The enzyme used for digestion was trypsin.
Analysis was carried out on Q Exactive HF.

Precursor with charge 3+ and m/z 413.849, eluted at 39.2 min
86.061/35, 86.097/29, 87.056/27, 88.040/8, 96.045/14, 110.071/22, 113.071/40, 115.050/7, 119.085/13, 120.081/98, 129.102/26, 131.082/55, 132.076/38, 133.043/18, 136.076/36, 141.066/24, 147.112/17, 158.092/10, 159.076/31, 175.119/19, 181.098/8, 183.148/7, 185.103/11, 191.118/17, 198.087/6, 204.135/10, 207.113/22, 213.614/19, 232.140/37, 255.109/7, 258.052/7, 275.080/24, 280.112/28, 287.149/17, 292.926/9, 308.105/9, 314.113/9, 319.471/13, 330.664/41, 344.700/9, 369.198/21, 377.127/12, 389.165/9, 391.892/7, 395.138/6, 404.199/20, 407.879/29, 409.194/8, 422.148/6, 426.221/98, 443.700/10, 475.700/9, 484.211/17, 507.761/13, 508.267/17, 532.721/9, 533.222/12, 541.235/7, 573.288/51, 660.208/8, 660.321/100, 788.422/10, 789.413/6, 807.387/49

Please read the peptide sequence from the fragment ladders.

The 3+ precursor at m/z 413.849 corresponds to a neutral mass of 1238.525 Da.

Series: y; read from: C-terminus; start: water plus a proton (19.018):
y1 175.119: +156.101 = R
y2 232.140: +57.021 = G
y3 369.198: +137.058 = H
y4 426.221: +57.023 = G
y5 573.288: +147.067 = F
y6 660.321: +87.033 = S
y7 807.387: +147.066 = F
The last y ion falls 432.15 short of MH+, which corresponds to a gap, left open

Partial sequence: <gap 432.15>FSFGHGR.

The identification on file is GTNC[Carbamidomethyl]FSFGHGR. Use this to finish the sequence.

432.15: GTNC[Carbamidomethyl], 432.143 by calculation
Its calculated mass is 1238.525 Da, and the precursor gives 1238.525.

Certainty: 99%
Fragment ions:
87.056: N immonium
110.071: H immonium
120.081: F immonium
131.082: a2
133.043: C(cam) immonium
141.066: b2-18
158.092: y1-17
159.076: b2
175.119: y1
185.103: y3^2+
213.614: y4^2+
232.140: y2
255.109: b3-18
275.080: internal NC[Carbamidomethyl]
280.112: internal C[Carbamidomethyl]F-28
287.149: y5^2+
308.105: internal C[Carbamidomethyl]F
330.664: y6^2+
369.198: y3
377.127: internal C[Carbamidomethyl]FS-18
395.138: internal C[Carbamidomethyl]FS
404.199: y7^2+
409.194: y4-17
422.148: internal NC[Carbamidomethyl]F
426.221: y4
475.700: y8-17^2+
484.211: y8^2+
532.721: y9-17^2+
533.222: y9-17^2+ 13C
541.235: y9^2+
573.288: y5
660.321: y6
807.387: y7